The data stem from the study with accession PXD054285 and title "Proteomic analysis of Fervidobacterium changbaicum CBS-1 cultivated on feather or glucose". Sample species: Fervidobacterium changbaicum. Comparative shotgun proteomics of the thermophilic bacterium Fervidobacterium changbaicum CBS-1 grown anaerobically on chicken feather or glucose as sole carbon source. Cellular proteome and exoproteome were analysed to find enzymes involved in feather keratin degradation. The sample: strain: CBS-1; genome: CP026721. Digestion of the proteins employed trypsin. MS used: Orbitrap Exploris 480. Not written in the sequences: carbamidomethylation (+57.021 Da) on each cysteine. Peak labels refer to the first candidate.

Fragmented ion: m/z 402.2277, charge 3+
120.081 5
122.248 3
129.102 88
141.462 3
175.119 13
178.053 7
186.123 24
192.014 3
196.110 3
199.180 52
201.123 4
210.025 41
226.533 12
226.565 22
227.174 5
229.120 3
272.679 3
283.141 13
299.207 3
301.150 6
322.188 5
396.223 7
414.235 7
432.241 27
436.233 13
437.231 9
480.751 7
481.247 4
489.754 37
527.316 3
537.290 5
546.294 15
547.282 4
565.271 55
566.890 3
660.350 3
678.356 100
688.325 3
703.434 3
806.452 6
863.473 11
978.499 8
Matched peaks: [(175.119, "y1+ +R"), (322.188, "y2+ +F"), (436.233, "y3+ +N"), (565.271, "y4+ +E"), (283.141, "y4++"), (678.356, "y5+ +L"), (806.452, "y6+ +K"), (863.473, "y7+ +G"), (432.241, "y7++"), (978.499, "y8+ +D"), (489.754, "y8++"), (546.294, "y9++ +L"), (227.174, "b2+ +LL"), (527.316, "b5+ +DGK"), (660.350, "y5-H2O+"), (480.751, "y8-H2O++"), (537.290, "y9-H2O++"), (199.180, "a2+"), (396.223, "precursor-H2O+++"), (186.123, "int GK"), (201.123, "int LD-CO"), (229.120, "int LD"), (299.207, "int GKL"), (301.150, "int DGK"), (414.235, "int LDGK"), (120.081, "imm F")]
Top hit: LLDGKLENFR, 99%
Modifications: none; Precursor mass error: +0.1 ppm; Explained intensity: 68%; Precursor neutral mass: 1203.661 Da